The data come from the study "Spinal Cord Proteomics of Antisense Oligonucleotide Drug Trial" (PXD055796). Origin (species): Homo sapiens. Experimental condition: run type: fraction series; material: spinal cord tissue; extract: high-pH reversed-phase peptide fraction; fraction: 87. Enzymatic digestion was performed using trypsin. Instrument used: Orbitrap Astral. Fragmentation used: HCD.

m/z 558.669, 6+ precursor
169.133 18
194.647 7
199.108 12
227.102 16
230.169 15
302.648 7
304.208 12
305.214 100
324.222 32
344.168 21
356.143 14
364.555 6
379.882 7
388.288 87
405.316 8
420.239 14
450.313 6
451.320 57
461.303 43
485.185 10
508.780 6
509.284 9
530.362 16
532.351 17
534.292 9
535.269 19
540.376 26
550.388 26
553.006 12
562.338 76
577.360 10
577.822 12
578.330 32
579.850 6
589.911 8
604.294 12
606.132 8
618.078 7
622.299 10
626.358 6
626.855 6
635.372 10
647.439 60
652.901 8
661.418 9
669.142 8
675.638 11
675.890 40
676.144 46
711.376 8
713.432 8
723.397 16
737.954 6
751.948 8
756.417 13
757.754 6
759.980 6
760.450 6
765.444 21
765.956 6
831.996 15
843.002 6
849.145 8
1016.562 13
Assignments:
  451.32 y1 +K[+304.2071]
  550.39 y2 +V
  647.44 y3 +P
  324.22 y3^2+
  540.38 y4^2+ +K[+304.2071]
  589.91 y5^2+ +V
  832.00 y9^2+
  420.24 b1 +[+304.2071]-D
  535.27 b2 +D
  622.30 b3 +S
  578.33 b5^2+ +TK[+304.2071]
  626.86 b6^2+ +P
  843.00 b7^2+ +K[+304.2071]
  562.34 b7^3+
  604.29 b3-H2O
  356.14 internal PEE
  485.19 internal PEEE
  661.42 internal EVK[+304.2071]
  1016.56 internal PEEEVK[+304.2071]
  305.21 intact tag
Match: [+304.2071]-DDSTK[+304.2071]PK[+304.2071]PEEEVK[+304.2071]PVK[+304.2071] - 99%
Mods: a TMTpro tag on the N-terminus, a TMTpro tag on K5, a TMTpro tag on K7, a TMTpro tag on K13 and a TMTpro tag on K16
Intensity explained: 47%
Cleavages seen: 11 of 15
Protein's organism: Homo sapiens
Neutral mass: 3345.970 Da